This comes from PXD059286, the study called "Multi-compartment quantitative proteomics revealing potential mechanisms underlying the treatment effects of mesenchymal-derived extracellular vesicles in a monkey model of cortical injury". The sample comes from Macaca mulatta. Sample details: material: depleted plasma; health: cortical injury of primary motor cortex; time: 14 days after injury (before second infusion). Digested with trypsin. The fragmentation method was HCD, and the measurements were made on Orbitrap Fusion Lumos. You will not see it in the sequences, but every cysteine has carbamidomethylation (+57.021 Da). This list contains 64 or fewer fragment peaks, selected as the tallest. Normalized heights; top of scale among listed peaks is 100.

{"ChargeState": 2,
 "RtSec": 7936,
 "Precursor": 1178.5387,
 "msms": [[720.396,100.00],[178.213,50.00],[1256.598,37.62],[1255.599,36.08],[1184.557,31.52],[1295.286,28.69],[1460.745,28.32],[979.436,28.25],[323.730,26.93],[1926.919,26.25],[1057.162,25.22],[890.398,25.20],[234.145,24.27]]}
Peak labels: y2 (234.15) | y6 (720.40) | y10 (1184.56) | y11 (1255.60) | y11 iso1 (1256.60)
What it could be:
1. EYYFAEAQVADFSDPEFISK (low, 60%)
Observed mass: 2355.063 Da